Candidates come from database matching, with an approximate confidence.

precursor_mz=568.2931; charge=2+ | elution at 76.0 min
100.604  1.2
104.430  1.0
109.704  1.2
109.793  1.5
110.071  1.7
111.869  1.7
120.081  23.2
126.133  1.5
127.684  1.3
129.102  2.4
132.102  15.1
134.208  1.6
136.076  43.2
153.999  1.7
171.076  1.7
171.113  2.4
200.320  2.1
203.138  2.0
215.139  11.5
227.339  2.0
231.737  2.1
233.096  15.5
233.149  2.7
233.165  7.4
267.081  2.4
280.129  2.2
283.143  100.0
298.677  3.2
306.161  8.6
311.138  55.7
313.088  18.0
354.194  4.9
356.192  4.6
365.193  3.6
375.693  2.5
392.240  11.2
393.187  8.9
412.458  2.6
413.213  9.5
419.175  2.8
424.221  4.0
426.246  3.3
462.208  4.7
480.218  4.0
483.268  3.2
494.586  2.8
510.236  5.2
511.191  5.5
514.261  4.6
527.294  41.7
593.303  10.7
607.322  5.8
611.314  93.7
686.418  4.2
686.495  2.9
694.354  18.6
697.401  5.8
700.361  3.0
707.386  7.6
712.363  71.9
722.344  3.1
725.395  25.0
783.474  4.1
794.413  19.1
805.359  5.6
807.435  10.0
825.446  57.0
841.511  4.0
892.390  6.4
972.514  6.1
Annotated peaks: immonium H 110.07 | immonium F 120.08 | y1 132.10 | immonium Y 136.08 | internal IT 215.14 | a2 283.14 | y6 2+ 306.16 | b2 311.14 | y3 356.19 | internal PTGH 393.19 | y4 413.21 | b3 424.22 | internal PTGHS 480.22 | y5 514.26 | y6-H2O 593.30 | y6 611.31 | y7-H2O 694.35 | y7 712.36 | y8-H2O 807.44 | y8 825.45 | y9 972.51
Candidate sequences:
#1 YFITPTGHSL (99%)
Chemical formula: C54H78N12O15
Error: +0.6 ppm
Share of listed intensity explained: 68%
Source protein: Septin-8 (SEPTIN8, Q92599)
Location: 155-164
Organism: Homo sapiens
Precursor neutral mass: 1134.572 Da

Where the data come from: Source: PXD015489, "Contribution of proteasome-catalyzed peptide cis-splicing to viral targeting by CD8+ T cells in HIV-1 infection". Species: Homo sapiens. Sample details: strain: CD4.221 HLA-C*03:03 transfectant; material: B cell line cells; treatment: HIV-1 NL4-3 infection; extract: HLA class I-bound peptides (W6/32 immunoprecipitation). A protease was not used on the sample before the peptides were measured. The measurements were made on Orbitrap Fusion Lumos.